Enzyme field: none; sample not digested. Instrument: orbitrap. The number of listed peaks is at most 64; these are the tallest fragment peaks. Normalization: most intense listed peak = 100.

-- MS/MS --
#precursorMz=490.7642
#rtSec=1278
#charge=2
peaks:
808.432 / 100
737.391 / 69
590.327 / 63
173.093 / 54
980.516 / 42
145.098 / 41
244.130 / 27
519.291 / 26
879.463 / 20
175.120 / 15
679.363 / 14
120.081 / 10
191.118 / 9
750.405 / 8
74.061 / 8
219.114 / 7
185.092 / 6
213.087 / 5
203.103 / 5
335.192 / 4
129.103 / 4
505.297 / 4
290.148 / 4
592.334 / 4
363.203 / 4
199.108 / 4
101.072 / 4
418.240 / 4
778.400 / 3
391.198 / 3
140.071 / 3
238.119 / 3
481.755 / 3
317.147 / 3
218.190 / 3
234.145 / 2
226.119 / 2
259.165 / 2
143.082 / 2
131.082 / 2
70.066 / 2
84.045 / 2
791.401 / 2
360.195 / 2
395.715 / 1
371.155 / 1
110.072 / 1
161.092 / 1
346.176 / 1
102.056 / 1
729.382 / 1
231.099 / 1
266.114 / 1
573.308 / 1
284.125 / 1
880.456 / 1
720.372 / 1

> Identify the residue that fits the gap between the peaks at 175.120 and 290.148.
Here the gap is 115.028, a match for aspartate (D) with its residue mass of 115.027.

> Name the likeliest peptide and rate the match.
1) TAAFATKDR	confident

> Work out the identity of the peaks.
mz,ion
175.120,y1
290.148,y2
418.240,y3
519.291,y4
590.327,y5
737.391,y6
808.432,y7
879.463,y8
173.093,b2
244.130,b3
391.198,b4
573.308,y5-NH3
720.372,y6-NH3
360.195,y6-H2O++
791.401,y7-NH3
395.715,y7-H2O++
226.119,b3-H2O
74.061,a1
145.098,a2
363.203,a4
481.755,precursor-H2O++
980.516,precursor
143.082,internal-AA
191.118,internal-AF-CO
219.114,internal-AF
120.081,F immonium
Likely co-fragmented peptide: ETASSGLTSK/2 at m/z 490.75, with b2 231.099, y2 234.145, y3 335.192, y5 505.297, y6 592.334, y7 679.363, y8 750.405